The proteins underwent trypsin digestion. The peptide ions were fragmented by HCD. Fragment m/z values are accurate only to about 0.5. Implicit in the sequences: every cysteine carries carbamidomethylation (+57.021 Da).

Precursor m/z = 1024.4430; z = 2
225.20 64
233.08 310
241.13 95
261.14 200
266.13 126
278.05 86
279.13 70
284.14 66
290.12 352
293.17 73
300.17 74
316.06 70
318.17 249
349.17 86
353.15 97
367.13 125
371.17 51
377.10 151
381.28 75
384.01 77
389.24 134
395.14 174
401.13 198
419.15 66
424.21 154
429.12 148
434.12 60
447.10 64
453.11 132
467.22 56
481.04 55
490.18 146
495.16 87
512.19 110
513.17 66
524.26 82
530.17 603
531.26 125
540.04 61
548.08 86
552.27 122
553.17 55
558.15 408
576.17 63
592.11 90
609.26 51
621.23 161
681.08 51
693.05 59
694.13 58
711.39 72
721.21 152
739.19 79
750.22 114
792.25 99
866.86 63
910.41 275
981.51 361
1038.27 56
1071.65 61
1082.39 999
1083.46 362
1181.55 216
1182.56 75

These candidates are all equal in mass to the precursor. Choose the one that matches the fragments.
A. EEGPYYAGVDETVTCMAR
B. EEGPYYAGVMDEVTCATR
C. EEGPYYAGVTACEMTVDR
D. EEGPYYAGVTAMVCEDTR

Answer: C
Per candidate, the matched b and y ions number 7 for A, 6 for B, 13 for C and 8 for D.

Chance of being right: 99%
Peak assignments: {"241.13": "b2-H2O", "290.12": "y2", "316.06": "b3", "371.17": "y3-H2O", "389.24": "y3", "395.14": "b4-H2O", "490.18": "y4", "558.15": "b5-H2O", "576.17": "b5", "621.23": "y5", "711.39": "a6", "721.21": "b6-H2O", "739.19": "b6", "750.22": "y6", "792.25": "b7-H2O", "866.86": "y15++", "910.41": "y7", "981.51": "y8", "1082.39": "y9", "1083.46": "y9 isotope", "1181.55": "y10", "1182.56": "y10 isotope"}